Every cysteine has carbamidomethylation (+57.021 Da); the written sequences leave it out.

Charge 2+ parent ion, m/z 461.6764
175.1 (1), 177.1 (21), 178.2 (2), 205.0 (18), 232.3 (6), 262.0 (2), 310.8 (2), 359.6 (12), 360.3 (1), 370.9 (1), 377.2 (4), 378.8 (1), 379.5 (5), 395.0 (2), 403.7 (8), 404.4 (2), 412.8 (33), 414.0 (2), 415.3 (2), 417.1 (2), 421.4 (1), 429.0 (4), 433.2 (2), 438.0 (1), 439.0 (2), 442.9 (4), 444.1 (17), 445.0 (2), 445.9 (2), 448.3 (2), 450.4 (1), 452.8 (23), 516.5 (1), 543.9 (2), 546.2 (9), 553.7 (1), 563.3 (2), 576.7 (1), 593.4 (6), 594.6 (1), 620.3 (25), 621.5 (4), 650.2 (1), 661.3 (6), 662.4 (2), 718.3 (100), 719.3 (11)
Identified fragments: 232.3: y2 +GR; 379.5: y3 +F; 546.2: y4 +S[+79.9663]; 661.3: y5 +D; 718.3: y6 +G; 359.6: y6^2+; 433.2: y7^2+ +F; 205.0: b2 +GF; 377.2: b4 +GD; 448.3: y4-H3PO4; 563.3: y5-H3PO4; 620.3: y6-H3PO4; 593.4: b6-H3PO4; 177.1: a2; 412.8: precursor-H3PO4^2+; 452.8: precursor-H2O^2+; 621.5: y6-H3PO4 13C; 662.4: y5 13C; 719.3: y6 13C
Ranking:
  GFGDS[+79.9663]FGR: 99%
Theoretical neutral mass: 921.3382 Da | Share of listed intensity explained: 81% | Bonds covered: 6 of 7 | Taxon: Mus musculus | Measured neutral mass: 921.338 Da

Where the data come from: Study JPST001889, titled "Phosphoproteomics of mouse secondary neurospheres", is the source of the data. The biological material was derived from Mus musculus. Conditions of this sample: material: secondary neurospheres (neural stem cells). Proteins were digested with trypsin. The instrument used was LTQ Orbitrap. Low-resolution MS/MS; allow 0.5 m/z on fragment masses.